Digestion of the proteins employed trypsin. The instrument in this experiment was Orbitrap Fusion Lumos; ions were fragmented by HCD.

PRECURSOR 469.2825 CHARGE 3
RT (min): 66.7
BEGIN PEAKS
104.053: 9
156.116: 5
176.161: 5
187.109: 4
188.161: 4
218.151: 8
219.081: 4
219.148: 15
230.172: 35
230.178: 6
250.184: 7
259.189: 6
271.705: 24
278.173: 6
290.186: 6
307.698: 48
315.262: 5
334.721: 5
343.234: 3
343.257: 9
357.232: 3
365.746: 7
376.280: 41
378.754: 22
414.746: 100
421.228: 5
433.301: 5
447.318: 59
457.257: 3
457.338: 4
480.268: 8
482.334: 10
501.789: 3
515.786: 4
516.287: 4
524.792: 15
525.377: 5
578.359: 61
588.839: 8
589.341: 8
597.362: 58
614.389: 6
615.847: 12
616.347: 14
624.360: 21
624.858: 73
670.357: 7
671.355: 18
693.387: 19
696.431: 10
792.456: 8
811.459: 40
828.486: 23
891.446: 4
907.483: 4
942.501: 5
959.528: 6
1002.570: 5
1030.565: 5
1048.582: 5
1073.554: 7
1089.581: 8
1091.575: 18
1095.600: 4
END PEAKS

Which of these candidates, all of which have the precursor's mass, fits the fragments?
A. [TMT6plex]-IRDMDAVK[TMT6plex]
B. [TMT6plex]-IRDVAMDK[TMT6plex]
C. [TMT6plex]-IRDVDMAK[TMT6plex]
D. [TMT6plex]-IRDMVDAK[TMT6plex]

The peptide is [TMT6plex]-IRDVDMAK[TMT6plex] (C). Count the b and y ions that match: 9 for A, 11 for B, 17 for C and 12 for D.

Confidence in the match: 0.99
Fragment assignments: 104.05 [imm. M]; 230.17 [whole tag]; 250.18 [b(2)++]; 307.70 [b(3)++]; 315.26 [a(1)]; 343.26 [b(1)]; 357.23 [b(4)++]; 376.28 [y(1)]; 414.75 [b(5)++]; 447.32 [y(2)]; 480.27 [b(6)++]; 482.33 [b(2)-NH3]; 515.79 [b(7)++]; 516.29 [b(7)++ M+1]; 578.36 [y(3)]; 597.36 [b(3)-NH3]; 614.39 [b(3)]; 693.39 [y(4)]; 696.43 [b(4)-NH3]; 792.46 [y(5)]; 811.46 [b(5)-NH3]; 828.49 [b(5)]; 907.48 [y(6)]; 942.50 [b(6)-NH3]; 959.53 [b(6)]; 1002.57 [a(7)]; 1030.57 [b(7)]